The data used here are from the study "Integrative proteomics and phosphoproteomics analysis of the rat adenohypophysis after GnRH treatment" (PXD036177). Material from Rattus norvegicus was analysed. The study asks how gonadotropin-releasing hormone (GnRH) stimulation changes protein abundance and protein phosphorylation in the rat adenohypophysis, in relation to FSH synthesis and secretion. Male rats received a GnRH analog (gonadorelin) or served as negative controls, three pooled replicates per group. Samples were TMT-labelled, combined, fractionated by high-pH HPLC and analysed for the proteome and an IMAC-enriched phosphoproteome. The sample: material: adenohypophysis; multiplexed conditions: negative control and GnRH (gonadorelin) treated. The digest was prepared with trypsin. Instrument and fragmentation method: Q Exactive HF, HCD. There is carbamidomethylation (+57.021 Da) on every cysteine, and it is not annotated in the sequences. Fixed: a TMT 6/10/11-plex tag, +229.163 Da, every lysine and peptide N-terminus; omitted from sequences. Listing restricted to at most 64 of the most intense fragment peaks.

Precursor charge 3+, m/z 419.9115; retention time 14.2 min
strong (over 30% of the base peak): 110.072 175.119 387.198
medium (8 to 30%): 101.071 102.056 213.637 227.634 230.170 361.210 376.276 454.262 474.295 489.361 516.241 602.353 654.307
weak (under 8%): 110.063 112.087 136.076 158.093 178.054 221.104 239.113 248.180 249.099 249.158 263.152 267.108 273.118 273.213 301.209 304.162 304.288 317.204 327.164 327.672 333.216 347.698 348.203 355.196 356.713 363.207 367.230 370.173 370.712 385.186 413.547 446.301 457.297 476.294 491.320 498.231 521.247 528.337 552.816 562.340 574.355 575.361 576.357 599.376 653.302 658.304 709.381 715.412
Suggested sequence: SHAEDLK (98%)
PTMs: only the fixed ones
Elemental formula: C49[13C]8H94N12[15N]2O17
Calculated monoisotopic mass: 1256.7130 Da
Precursor error: -0.3 ppm
Matched intensity: 36%
Residues whose order the peaks leave open: none
Ion assignments: Imm-E = 102.056, Imm-H = 110.072, b2 2+ = 227.634, intact tag = 230.170, b3 2+ = 263.152, b1 = 317.204, b4 2+ = 327.672, y1 = 376.276, b5 2+ = 385.186, b2 = 454.262, y2 = 489.361, y4-H2O = 715.412